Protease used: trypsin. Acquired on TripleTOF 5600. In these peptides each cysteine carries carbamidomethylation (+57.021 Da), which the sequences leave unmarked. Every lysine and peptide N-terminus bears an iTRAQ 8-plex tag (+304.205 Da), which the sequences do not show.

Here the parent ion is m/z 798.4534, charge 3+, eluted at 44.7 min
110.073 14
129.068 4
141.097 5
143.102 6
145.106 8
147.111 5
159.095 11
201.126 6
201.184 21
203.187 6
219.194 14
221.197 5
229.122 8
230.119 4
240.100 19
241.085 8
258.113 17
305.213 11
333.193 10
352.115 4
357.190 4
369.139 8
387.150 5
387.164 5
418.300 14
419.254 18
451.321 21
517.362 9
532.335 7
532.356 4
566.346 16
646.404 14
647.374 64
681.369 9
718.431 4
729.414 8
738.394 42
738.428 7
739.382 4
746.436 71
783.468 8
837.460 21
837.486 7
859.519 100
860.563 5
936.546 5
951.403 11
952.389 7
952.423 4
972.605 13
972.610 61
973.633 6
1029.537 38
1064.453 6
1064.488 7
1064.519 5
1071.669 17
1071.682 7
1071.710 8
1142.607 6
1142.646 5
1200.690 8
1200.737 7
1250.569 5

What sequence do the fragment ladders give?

For precursor m/z 798.4534 and charge 3+: neutral mass 2392.338 Da.

With water plus a proton (19.018) as the starting point, the y ladder from the C-terminus reads:
y1 451.321: +432.303 = K(+304.21)
y2 566.346: +115.025 = D
y3 681.369: +115.023 = D
y4 738.394: +57.025 = G
y5 837.460: +99.066 = V
y6 936.546: +99.086 = V
Between the last y ion and the whole peptide (MH+): 1456.80 = a gap, not read here

The b series is read from the N-terminus and starts from a proton (1.007):
b1 419.254: +418.247 = N with the terminal +304.21
b2 532.335: +113.081 = L/I
b3 647.374: +115.039 = D
b4 746.436: +99.062 = V
b5 859.519: +113.083 = L/I
b6 972.605: +113.086 = L/I
b7 1071.669: +99.064 = V

Joining the ladders at b 1071.669 and y 936.546: 386.14 = a gap, not read here

Result: NLDVLLV<gap 386.14>VVGDDK, incomplete where a mass is shown. Leu and Ile weigh the same, so both are written L.

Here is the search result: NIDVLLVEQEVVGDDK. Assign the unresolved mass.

386.14 Da is EQE, whose residues add up to 386.144.
Calculated mass 2392.331 Da; observed 2392.338 Da.

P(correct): 0.99
Identified fragments: 305.213 intact tag, 369.139 EQE-H2O internal, 387.150 EQE internal, 419.254 b1, 451.321 y1, 532.335 b2, 566.346 y2, 647.374 b3, 681.369 y3, 729.414 b4-NH3, 738.394 y4, 746.436 b4, 837.460 y5, 859.519 b5, 936.546 y6, 972.605 b6, 1071.669 b7, 1200.737 b8
Looks chimeric with: IVEHMDLWLSQCQDTGR (3+), giving 517.362 b2, 646.404 b3, 783.468 b4, 951.403 y8, 1029.537 b6